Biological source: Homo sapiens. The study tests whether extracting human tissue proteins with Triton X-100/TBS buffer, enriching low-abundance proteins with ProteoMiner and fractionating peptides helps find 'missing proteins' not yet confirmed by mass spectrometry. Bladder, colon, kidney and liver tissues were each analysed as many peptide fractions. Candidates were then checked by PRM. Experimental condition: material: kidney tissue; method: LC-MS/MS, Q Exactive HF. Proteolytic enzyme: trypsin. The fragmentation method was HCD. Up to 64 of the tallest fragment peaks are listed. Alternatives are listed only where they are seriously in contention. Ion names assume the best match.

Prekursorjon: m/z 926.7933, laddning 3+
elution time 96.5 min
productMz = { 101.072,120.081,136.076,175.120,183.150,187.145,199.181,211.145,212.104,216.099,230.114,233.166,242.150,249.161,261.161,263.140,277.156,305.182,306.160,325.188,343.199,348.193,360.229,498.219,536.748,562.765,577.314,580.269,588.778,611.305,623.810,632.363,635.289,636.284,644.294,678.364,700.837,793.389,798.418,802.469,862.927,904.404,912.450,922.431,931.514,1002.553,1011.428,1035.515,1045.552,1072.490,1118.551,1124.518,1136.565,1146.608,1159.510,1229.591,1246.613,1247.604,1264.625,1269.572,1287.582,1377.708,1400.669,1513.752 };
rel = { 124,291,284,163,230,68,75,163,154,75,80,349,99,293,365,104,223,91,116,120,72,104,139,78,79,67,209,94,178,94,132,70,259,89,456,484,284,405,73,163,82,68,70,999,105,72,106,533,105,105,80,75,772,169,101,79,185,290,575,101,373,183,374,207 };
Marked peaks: 175.120 y1 +R; 306.160 y2 +M; 577.314 y5 +GTI; 678.364 y6 +T; 793.389 y7 +D; 922.431 y8 +E; 1035.515 y9 +I; 1136.565 y10 +T; 1264.625 y11 +Q; 1377.708 y12 +I; 277.156 b2 +YL; 348.193 b3 +A; 798.418 b7; 1072.490 b9 +NC(+57.02); 536.748 b9^2; 580.269 b10^2 +S; 1287.582 b11 +Q; 644.294 b11^2; 1400.669 b12 +L; 700.837 b12^2; 1513.752 b13 +I; 1118.551 y10-H2O; 1246.613 y11-H2O; 1247.604 y11-NH3; 623.810 y11-H2O^2; 1269.572 b11-H2O; 635.289 b11-H2O^2; 862.927 b15-H2O^2; 249.161 a2; 212.104 int. QT-H2O; 216.099 int. SQ; 230.114 int. QT; 242.150 int. QL; 325.188 int. IQT-H2O; 343.199 int. IQT; 101.072 imm(Q); 136.076 imm(Y)
First choice: YLAALHENC(+57.02)SQLIQTIEDTGTIMR selected as M+1
Confidence in the match: 90%
Mods: carbamidomethylation on C9; Explained intensity: 72%; Backbone bonds with an ion: 16 of 23; Protein match: Coiled-coil domain-containing protein 22 (CCDC22, O60826); Protein's organism: Homo sapiens; Measured neutral mass: 2777.358 Da (M+1 peak); Order not fixed by the main ion series: Y1-L2, A4-E7, N8-C9, G20-I22
Apparently also in the isolation window: LFVVNPQEVHELIPHPDQLGPTVGSAEGLDLVSAK (4+), giving 261.161 b2; 305.182 y3; 360.229 b3; 632.363 y6; 802.469 y8; 931.514 y9; 1002.553 y10; 1146.608 y12